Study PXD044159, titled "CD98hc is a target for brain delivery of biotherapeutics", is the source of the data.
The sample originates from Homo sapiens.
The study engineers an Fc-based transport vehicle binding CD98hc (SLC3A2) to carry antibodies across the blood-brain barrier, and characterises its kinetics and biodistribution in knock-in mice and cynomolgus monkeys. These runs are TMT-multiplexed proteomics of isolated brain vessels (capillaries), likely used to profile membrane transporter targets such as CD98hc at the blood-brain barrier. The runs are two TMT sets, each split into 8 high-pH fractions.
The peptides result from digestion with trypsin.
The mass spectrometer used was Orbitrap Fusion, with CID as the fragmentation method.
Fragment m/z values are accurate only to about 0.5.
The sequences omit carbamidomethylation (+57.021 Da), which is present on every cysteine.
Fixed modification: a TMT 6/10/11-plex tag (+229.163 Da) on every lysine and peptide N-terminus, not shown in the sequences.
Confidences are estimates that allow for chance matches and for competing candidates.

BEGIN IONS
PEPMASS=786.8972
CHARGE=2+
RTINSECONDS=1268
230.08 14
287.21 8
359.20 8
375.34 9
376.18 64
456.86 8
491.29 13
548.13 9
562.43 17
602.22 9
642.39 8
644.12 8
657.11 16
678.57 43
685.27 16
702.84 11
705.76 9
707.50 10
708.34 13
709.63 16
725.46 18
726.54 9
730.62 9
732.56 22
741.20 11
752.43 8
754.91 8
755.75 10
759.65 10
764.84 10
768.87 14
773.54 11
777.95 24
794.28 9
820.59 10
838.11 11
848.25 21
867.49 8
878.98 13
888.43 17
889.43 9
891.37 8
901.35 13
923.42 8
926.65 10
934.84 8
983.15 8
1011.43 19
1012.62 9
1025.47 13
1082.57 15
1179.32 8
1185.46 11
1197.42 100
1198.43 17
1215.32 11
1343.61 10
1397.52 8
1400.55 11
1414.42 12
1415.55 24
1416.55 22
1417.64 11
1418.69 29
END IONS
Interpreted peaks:
mz,ion
376.18,y1 +K
491.29,y2 +N(+0.98)
562.43,y3 +A
725.46,y4 +Y
888.43,y5 +Y
1025.47,y6 +H
1185.46,y7 +C
644.12,y8(2+) +T
287.21,b1 +G
548.13,b3 +TC
685.27,b4 +H
848.25,b5 +Y
1011.43,b6 +Y
1082.57,b7 +A
1197.42,b8 +N(+0.98)
359.20,y1-NH3
708.34,y4-NH3
1179.32,b8-H2O
777.95,parent-H2O(2+)
726.54,y4 13C
889.43,y5 13C
1012.62,b6 13C
1198.43,b8 13C
Candidate: GTCHYYAN(+0.98)K
Assignment confidence: very strong, 99%
Other possibilities: none
Modifications: deamidation on N8
Elemental formula: C64[13C]8H107N15[15N]2O20S
Calculated monoisotopic mass: 1571.7808 Da
Explained intensity: 47%
Bonds covered: 8 of 8
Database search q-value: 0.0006
Source protein: Collagen alpha-2(IV) chain (COL4A2, P08572)
Protein positions: 1663-1671
Neutral mass: 1571.780 Da